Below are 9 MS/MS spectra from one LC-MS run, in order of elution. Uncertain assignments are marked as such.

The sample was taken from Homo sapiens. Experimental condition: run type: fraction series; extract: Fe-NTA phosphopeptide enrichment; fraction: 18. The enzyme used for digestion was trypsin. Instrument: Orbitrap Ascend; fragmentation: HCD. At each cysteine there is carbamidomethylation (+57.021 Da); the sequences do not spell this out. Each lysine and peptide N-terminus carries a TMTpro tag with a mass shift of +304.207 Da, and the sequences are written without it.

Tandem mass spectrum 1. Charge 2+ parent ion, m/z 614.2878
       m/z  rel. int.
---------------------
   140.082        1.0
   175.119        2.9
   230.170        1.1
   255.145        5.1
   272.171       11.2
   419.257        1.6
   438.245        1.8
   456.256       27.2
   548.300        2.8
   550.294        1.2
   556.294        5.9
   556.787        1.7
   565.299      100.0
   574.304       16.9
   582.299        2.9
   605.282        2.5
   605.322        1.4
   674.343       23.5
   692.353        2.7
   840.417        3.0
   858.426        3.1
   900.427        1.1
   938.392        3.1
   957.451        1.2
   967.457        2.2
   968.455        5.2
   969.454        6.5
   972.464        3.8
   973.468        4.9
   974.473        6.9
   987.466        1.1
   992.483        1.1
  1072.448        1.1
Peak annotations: 175.119 y1, 255.145 y2-NH3, 272.171 y2, 419.257 b1, 438.245 y4-H2O, 456.256 y4, 548.300 b2, 565.299 parent-H3PO4++, 582.299 y6-H3PO4, 605.282 parent-H2O++, 605.322 b3, 674.343 b4-H3PO4, 858.426 b6-H3PO4, 938.392 b6-H2O
Potential peptides: {"NEGS[Phospho]PSPR": "85%", "NEGSPS[Phospho]PR": "10%"}
The fragments leave the site open.
Calculated monoisotopic mass: 1226.5617 Da
Precursor mass error: -0.5 ppm
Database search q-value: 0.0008
Organism: Homo sapiens

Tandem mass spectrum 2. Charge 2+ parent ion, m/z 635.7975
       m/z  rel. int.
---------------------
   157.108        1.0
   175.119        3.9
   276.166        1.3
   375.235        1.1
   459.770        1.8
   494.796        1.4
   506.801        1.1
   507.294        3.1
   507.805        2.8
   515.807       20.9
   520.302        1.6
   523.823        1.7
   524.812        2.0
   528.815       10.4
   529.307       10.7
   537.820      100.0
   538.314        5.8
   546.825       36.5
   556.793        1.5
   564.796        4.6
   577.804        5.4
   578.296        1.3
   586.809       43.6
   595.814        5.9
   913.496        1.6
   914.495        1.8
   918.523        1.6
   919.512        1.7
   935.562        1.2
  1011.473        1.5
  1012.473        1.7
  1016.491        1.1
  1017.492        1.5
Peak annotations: 157.108 y1-H2O, 175.119 y1, 276.166 y2, 375.235 y3, 586.809 parent-H3PO4++
Potential peptides: {"S[Phospho]RTS[Phospho]VTR": "65%", "S[Phospho]RT[Phospho]SVTR": "20%", "SRT[Phospho]S[Phospho]VTR": "5%"}
The fragments leave the site open.
Organism: Homo sapiens

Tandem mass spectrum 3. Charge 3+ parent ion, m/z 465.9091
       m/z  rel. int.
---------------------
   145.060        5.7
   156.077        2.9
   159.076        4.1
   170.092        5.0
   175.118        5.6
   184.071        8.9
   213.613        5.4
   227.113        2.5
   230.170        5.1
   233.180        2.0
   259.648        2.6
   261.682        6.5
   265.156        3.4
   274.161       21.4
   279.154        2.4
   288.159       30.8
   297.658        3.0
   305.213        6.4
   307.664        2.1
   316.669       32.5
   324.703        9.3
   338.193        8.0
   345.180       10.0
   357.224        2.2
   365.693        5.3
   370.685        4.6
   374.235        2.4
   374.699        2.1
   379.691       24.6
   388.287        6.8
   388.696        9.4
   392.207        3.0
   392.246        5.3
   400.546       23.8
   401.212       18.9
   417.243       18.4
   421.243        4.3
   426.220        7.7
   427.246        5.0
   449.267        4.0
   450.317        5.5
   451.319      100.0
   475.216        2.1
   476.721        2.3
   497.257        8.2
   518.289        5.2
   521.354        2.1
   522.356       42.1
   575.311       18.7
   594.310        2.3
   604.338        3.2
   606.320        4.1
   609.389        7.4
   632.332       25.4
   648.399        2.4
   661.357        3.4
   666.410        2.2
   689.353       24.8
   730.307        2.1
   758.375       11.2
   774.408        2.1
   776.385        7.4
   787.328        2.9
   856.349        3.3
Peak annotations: 145.060 int. GS, 159.076 int. SA, 261.682 y2++, 305.213 whole tag, 324.703 y4-H2O++, 392.246 b1, 449.267 b2, 451.319 y1, 518.289 b3-H3PO4, 522.356 y2, 575.311 b4-H3PO4, 609.389 y3, 632.332 b5-H3PO4, 648.399 y4-H2O, 666.410 y4, 689.353 b6-H3PO4, 730.307 b5, 776.385 b7-H3PO4, 787.328 b6, 856.349 b7-H2O
Potential peptides: {"SGS[Phospho]GGGSAK": "98%"}
Calculated monoisotopic mass: 1394.7052 Da
Precursor mass error: +0.2 ppm
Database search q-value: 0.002
Organism: Homo sapiens

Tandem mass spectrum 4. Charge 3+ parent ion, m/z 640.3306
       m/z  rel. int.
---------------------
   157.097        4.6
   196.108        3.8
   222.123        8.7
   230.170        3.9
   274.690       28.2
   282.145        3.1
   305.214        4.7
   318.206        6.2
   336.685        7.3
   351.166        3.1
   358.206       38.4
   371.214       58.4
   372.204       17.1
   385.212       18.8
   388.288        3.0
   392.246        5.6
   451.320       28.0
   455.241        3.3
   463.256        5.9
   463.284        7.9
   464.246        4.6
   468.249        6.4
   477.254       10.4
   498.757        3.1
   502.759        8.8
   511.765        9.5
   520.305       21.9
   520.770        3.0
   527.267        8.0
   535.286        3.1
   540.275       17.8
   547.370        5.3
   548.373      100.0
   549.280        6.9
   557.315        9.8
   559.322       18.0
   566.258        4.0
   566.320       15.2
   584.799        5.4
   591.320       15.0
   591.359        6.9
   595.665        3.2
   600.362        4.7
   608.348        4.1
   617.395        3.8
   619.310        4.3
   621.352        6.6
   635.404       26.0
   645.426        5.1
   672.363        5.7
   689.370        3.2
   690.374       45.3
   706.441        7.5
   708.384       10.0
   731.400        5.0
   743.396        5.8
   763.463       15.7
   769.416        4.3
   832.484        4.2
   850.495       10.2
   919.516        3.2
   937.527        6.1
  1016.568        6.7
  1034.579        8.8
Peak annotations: 274.690 y2++, 282.145 int. PPS, 305.214 whole tag, 318.206 y3++, 392.246 b1, 451.320 y1, 463.284 b2, 520.305 b3, 548.373 y2, 557.315 y9-H2O++, 566.320 y9++, 617.395 y3-H2O, 621.352 b4, 635.404 y3, 690.374 b5-H3PO4, 706.441 y4, 763.463 y5, 832.484 y6-H2O, 850.495 y6, 919.516 y7-H2O, 937.527 y7, 1016.568 y8-H2O, 1034.579 y8
Potential peptides: {"SAGTS[Phospho]PPSSGASPK": "98%"}
Calculated monoisotopic mass: 1917.9694 Da
Precursor mass error: +0.3 ppm
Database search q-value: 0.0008
Organism: Homo sapiens

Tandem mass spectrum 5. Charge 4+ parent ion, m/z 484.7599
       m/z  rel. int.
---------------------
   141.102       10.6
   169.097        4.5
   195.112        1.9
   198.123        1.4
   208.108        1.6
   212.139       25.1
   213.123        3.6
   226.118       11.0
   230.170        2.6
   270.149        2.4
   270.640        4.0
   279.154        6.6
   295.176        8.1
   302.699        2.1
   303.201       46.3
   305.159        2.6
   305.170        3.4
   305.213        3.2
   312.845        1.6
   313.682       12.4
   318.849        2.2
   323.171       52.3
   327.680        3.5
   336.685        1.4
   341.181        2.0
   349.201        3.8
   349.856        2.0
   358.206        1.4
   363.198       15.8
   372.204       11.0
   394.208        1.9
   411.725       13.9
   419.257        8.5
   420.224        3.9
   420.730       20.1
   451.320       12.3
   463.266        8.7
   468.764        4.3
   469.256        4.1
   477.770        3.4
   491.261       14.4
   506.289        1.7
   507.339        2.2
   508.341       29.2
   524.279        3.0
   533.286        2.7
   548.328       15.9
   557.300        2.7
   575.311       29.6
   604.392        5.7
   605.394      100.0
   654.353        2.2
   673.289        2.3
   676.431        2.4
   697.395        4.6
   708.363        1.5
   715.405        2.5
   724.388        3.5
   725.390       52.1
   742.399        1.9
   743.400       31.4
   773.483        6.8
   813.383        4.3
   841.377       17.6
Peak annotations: 141.102 int. PA-CO, 169.097 int. PA, 195.112 int. PP, 198.123 int. PQ-CO, 226.118 int. PQ, 303.201 y3++, 305.213 whole tag, 323.171 int. PPQ, 394.208 int. APPQ, 419.257 b1, 420.224 int. PPQP, 451.320 y1, 491.261 int. PAPPQ, 506.289 b2, 508.341 y2, 548.328 y8++, 575.311 b3-H3PO4, 605.394 y3, 673.289 b3, 676.431 y4, 743.400 b5-H3PO4, 773.483 y5, 813.383 a5, 841.377 b5
Potential peptides: {"NSS[Phospho]PAPPQPAPGK": "95%"}
Calculated monoisotopic mass: 1935.0112 Da
Precursor mass error: -0.4 ppm
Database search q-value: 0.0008
Organism: Homo sapiens

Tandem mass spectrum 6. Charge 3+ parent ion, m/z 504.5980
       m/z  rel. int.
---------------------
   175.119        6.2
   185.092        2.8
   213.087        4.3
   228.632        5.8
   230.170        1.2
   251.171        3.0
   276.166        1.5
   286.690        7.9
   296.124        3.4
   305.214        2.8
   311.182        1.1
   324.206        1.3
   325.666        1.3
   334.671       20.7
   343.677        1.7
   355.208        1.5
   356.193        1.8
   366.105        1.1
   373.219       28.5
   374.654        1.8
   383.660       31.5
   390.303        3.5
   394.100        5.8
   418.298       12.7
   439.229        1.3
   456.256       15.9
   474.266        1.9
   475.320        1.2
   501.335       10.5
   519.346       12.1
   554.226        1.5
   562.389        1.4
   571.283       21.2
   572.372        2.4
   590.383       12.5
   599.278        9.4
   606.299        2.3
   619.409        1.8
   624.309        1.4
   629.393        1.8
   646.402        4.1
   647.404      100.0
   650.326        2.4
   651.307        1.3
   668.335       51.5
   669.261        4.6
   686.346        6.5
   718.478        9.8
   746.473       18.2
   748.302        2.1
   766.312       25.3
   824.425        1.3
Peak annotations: 175.119 y1, 185.092 int. PD-CO, 213.087 int. PD, 228.632 y4-H3PO4++, 276.166 y2, 305.214 whole tag, 334.671 y6-H3PO4++, 355.208 y3-H2O, 356.193 y3-NH3, 373.219 y3, 374.654 y6-H2O++, 383.660 y6++, 390.303 a1, 394.100 int. PDT[Phospho], 418.298 b1, 456.256 y4-H3PO4, 501.335 b2-H2O, 519.346 b2, 562.389 a3, 571.283 y5-H3PO4, 572.372 b3-H2O, 590.383 b3, 619.409 a4, 629.393 b4-H2O, 647.404 b4, 668.335 y6-H3PO4, 669.261 y5, 718.478 a5, 746.473 b5, 748.302 y6-H2O, 766.312 y6, 824.425 y8-H3PO4
Potential peptides: {"LTAGVPDT[Phospho]PTR": "99%"}
Calculated monoisotopic mass: 1510.7717 Da
Precursor mass error: +0.3 ppm
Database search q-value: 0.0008
Organism: Homo sapiens

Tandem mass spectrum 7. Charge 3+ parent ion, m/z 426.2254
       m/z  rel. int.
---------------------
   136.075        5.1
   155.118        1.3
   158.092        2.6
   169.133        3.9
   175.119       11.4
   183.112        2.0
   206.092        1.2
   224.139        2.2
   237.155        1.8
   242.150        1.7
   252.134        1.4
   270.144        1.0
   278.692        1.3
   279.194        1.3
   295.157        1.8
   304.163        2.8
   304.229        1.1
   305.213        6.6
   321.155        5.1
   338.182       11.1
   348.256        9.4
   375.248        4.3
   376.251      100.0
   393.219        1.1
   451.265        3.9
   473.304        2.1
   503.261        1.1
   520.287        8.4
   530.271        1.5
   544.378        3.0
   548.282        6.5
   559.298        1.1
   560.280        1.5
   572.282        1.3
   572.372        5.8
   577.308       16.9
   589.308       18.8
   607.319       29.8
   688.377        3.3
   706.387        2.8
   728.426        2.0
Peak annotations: 136.075 imm(Y), 158.092 y1-NH3, 175.119 y1, 304.163 y5-H3PO4++, 305.213 whole tag, 321.155 y2-NH3, 338.182 y2, 348.256 a1, 376.251 b1, 451.265 y3, 473.304 b2, 520.287 y4-H3PO4, 544.378 a3, 572.372 b3, 607.319 y5-H3PO4, 706.387 y6-H3PO4, 728.426 b5-H3PO4
Potential peptides: {"APVSS[Phospho]LYR": "85%", "APVS[Phospho]SLYR": "10%"}
The fragments leave the site open.
Calculated monoisotopic mass: 1275.6549 Da
Precursor mass error: -0.4 ppm
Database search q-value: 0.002
Organism: Homo sapiens

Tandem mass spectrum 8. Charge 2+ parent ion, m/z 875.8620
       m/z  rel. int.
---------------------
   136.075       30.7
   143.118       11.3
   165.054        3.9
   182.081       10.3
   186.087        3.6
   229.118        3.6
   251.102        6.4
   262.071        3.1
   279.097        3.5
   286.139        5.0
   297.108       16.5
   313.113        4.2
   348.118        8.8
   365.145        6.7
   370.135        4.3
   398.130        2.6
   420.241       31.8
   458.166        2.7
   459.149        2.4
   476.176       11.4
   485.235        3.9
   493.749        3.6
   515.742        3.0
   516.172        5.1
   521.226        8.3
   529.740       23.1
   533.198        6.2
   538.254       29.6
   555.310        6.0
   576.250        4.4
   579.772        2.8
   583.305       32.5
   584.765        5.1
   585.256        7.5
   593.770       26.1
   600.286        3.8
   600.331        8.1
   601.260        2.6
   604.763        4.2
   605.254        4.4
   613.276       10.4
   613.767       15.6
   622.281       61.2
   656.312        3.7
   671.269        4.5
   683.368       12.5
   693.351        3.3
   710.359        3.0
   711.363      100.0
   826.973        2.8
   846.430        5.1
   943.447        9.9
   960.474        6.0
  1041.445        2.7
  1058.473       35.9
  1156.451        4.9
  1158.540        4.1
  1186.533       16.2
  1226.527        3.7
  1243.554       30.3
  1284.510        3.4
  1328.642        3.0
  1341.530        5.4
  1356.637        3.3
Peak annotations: 136.075 imm(Y), 182.081 y1, 186.087 int. QG, 229.118 int. ID, 279.097 y2-H2O, 286.139 int. GID, 297.108 y2, 420.241 b1, 555.310 a2, 583.305 b2, 683.368 a3, 693.351 b3-H2O, 711.363 b3, 943.447 b5-H3PO4, 1058.473 b6-H3PO4, 1156.451 b6, 1186.533 b7-H3PO4, 1243.554 b8-H3PO4, 1284.510 b7, 1341.530 b8, 1356.637 b9-H3PO4
Potential peptides: {"DYQYS[Phospho]DQGIDY": "99%"}
Calculated monoisotopic mass: 1749.7096 Da
Precursor mass error: -0.1 ppm
Organism: Homo sapiens

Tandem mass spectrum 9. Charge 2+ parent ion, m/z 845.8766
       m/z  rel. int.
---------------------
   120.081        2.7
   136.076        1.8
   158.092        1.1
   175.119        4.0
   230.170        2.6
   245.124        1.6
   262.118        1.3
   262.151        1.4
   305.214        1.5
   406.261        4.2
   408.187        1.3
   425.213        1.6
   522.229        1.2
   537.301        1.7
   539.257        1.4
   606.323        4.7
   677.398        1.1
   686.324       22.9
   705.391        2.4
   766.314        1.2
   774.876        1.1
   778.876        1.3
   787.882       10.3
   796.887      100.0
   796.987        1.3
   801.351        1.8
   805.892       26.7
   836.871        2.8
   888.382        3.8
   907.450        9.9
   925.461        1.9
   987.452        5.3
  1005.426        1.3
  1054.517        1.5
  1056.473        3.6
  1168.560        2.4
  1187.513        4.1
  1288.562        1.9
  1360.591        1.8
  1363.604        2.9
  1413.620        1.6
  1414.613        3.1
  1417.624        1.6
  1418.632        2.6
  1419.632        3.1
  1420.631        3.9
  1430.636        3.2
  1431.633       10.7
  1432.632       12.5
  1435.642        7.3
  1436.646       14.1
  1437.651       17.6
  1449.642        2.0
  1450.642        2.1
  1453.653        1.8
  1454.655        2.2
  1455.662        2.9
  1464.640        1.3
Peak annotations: 120.081 imm(F), 136.076 imm(Y), 158.092 y1-NH3, 175.119 y1, 245.124 y2-NH3, 262.118 int. FN, 262.151 y2, 305.214 whole tag, 406.261 b1, 408.187 y3-NH3, 425.213 y3, 522.229 y4-NH3, 537.301 b2, 539.257 y4, 606.323 b3-H3PO4, 686.324 y5, 705.391 b4-H3PO4, 796.887 parent-H3PO4++, 801.351 y6, 836.871 parent-H2O++, 888.382 y7, 907.450 b6-H3PO4, 987.452 y8, 1005.426 b6, 1054.517 b7-H3PO4, 1056.473 y9-H3PO4, 1168.560 b8-H3PO4, 1187.513 y10-H3PO4
Potential peptides: {"TMS[Phospho]VSDFNYSR": "99%"}
Calculated monoisotopic mass: 1689.7394 Da
Precursor mass error: -0.5 ppm
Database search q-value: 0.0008
Organism: Homo sapiens